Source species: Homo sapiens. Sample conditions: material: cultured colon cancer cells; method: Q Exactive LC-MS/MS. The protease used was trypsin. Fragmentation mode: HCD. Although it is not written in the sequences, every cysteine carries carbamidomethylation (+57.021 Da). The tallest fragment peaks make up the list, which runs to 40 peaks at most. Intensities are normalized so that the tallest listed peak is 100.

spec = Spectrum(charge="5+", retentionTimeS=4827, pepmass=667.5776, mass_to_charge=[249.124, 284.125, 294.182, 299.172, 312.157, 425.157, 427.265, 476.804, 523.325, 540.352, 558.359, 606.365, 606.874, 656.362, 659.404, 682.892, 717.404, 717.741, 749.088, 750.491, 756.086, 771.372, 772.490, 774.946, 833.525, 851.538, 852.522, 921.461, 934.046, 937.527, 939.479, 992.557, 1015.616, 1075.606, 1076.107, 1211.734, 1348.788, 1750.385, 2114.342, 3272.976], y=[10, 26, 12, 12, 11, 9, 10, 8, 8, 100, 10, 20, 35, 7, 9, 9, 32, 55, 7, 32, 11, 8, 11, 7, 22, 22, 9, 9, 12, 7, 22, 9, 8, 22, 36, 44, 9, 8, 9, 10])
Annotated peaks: 558.36 = y5, 659.40 = y6 +T, 772.49 = y7 +L, 1015.62 = y9 +DK, 1211.73 = y11 +PV, 606.37 = y11++, 1348.79 = y12 +H, 852.52 = y15++ +NKI, 934.05 = y16++ +Y, 1075.61 = y19++ +PAD, 717.40 = y19+++, 427.27 = b4, 540.35 = b5 +L, 750.49 = b7 +PL, 851.54 = b8 +T, 523.33 = b5-NH3, 833.53 = b8-H2O, 249.12 = internal-TF, 284.13 = internal-ADP, 299.17 = internal-QGL, 312.16 = internal-PVD, 717.74 = y19+++ 13C, 1076.11 = y19++ 13C
Matches: {"KQGLLPLTFADPADYNKIHPVDKLTIQGLK": "fairly high"}
Modified residues: none
Molecular formula: C154H249N39O43
Intensity explained: 74%
Measured neutral mass: 3332.852 Da